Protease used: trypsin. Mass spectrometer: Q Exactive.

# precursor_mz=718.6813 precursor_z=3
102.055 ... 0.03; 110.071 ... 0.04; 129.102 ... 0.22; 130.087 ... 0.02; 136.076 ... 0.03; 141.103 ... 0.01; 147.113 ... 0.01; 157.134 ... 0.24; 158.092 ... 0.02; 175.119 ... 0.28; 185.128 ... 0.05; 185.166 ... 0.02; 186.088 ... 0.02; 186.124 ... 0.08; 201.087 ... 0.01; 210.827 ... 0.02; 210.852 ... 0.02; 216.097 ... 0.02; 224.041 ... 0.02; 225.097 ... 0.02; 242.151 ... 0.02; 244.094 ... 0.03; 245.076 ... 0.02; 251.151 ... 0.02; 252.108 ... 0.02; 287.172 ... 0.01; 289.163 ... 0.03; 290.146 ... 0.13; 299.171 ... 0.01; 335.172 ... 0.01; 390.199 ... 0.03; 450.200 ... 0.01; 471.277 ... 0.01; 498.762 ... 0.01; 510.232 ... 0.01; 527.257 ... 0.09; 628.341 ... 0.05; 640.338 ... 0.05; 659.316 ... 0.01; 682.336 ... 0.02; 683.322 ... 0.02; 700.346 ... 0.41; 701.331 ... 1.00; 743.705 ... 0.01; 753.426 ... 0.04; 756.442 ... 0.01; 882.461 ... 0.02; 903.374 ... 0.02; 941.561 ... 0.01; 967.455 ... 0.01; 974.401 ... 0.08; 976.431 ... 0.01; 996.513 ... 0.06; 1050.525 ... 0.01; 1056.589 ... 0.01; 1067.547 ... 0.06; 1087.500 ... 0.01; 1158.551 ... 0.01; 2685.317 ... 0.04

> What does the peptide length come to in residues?
19 residues.

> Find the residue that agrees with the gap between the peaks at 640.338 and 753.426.
They sit 113.088 apart, and that matches leucine or isoleucine (L/I) (residue mass 113.084).

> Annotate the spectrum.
{"y1": 147.113, "y3": 390.199, "y4": 527.257, "y5": 640.338, "y6": 753.426, "y7": 882.461, "y8": 996.513, "y8(2+)": 498.762, "y9": 1067.547, "b2": 186.124, "b3": 287.172, "b8": 903.374, "b9": 974.401, "b10": 1087.500, "y1-H2O": 129.102, "y1-NH3": 130.087, "y4-NH3": 510.232, "y9-NH3": 1050.525, "imm E": 102.055, "imm H": 110.071}

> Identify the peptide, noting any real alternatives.
GKTNEEDEALANELIHNEK
How sure: very high, 99%